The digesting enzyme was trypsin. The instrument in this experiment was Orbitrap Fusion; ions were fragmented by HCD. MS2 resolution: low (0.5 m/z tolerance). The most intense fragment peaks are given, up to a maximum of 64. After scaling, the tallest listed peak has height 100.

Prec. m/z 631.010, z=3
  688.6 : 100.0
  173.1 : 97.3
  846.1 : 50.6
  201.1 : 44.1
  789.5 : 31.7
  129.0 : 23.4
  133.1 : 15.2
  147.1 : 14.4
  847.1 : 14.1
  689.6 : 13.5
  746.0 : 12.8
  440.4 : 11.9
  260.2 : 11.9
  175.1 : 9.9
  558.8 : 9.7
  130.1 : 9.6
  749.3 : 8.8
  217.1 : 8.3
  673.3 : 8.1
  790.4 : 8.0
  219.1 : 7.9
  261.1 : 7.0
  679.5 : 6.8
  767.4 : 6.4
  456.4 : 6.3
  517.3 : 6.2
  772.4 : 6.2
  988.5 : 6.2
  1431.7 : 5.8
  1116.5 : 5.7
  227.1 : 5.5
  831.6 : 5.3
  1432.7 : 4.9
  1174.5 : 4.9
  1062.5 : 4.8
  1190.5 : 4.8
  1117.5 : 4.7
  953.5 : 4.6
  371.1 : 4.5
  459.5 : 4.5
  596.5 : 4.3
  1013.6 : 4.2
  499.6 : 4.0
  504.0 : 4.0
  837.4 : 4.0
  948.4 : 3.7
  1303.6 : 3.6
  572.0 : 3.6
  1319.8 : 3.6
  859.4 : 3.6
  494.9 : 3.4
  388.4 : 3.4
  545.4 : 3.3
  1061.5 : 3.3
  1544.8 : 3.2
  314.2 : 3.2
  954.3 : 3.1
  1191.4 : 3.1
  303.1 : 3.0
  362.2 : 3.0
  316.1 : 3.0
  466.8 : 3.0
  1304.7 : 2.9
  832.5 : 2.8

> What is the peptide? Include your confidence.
{"SLLSDPSYRELIEQLK": "very strong, 99%"}

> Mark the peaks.
y1-H2O+ 129.0
y1+ 147.1
a2+ 173.1
b2+ 201.1
y2+ 260.2
b3+ 314.2
y3-NH3+ 371.1
y3+ 388.4
y4+ 517.3
y11++ 688.6
y12++ 746.0
y13++ 789.5
y14++ 846.1

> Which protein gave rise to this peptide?
Stress-induced-phosphoprotein 1 (XELAEV_18024227mg, A0A974CXC8), residues 145 to 160 (other genes whose proteins hold it: 1).

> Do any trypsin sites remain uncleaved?
Count: 1. Location: after R9.